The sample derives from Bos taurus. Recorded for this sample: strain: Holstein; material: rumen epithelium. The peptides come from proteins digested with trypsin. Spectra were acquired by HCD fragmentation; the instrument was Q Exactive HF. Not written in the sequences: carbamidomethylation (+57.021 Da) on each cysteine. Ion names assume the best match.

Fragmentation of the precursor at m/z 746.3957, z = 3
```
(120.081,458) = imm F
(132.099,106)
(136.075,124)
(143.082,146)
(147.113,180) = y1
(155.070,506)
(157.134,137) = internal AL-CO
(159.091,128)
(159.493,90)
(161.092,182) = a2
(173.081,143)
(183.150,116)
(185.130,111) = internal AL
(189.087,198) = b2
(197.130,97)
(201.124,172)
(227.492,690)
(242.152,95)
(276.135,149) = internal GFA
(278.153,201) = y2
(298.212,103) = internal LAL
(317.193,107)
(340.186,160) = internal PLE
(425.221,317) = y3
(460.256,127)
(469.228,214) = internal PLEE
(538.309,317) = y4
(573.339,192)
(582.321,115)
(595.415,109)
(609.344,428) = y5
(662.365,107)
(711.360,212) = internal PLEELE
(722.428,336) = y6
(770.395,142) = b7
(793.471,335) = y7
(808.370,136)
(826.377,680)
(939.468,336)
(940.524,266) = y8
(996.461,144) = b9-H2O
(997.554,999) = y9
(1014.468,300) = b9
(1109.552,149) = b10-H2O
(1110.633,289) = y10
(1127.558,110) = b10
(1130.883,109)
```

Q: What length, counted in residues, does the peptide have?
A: Length: 20 residues.

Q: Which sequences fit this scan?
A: STPLEELEDIIGFALALFMK
Certainty: 99%

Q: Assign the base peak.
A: The annotation at m/z 997.554 is y9, which stands for the last 9 residues (GFALALFMK), charge 1+.

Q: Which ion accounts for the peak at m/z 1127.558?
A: The peak at m/z 1127.558 is b10: the first 10 residues (STPLEELEDI), charge 1+.

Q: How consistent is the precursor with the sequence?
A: The calculated m/z is 746.3973, so the error is -2.2 ppm.